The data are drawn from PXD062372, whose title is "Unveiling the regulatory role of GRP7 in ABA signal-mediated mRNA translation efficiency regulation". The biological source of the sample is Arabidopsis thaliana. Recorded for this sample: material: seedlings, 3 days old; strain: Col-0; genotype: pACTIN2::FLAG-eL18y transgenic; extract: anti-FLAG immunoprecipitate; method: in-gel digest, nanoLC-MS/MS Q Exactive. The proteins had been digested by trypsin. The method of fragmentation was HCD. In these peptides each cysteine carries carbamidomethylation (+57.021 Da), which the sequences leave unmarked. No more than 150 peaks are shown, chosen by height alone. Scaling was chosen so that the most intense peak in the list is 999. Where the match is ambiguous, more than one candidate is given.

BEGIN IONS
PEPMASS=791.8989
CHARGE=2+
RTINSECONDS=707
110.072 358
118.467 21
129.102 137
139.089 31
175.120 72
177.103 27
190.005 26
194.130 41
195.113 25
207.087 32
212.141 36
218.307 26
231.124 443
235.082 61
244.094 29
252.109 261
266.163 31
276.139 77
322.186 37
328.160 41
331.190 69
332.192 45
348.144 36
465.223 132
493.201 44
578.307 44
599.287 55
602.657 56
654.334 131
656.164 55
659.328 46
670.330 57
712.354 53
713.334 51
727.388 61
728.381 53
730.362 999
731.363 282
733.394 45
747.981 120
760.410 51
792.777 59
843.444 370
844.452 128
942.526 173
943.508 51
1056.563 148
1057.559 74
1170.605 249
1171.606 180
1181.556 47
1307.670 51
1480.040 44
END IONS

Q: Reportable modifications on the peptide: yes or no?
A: Yes. The peptide carries the following: oxidation on M1.

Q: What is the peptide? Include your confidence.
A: M[Oxidation]KHNNVIPSSHFR - 99%

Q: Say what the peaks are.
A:
110.07	H immonium
175.12	y1
212.14	b2-64
252.11	int. HN
266.16	int. KH
276.14	b2
322.19	y2
328.16	int. NNV
465.22	int. HNNV
654.33	y11(2+)
712.35	y6-18
713.33	y6-17
730.36	y6
731.36	y6 iso1
843.44	y7
844.45	y7 iso1
942.53	y8
1056.56	y9
1057.56	y9 iso1
1170.61	y10
1171.61	y10 iso1
1307.67	y11

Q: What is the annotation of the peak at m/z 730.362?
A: m/z 730.362 corresponds to y6, i.e. the last 6 residues (PSSHFR), charge 1+.

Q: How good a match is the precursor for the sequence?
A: Calc. m/z 791.8990, error -0.1 ppm.

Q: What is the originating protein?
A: Large ribosomal subunit protein eL13x (RPL13D, Q9FF90), residues 1 to 13; it is shared, with other genes numbering 2.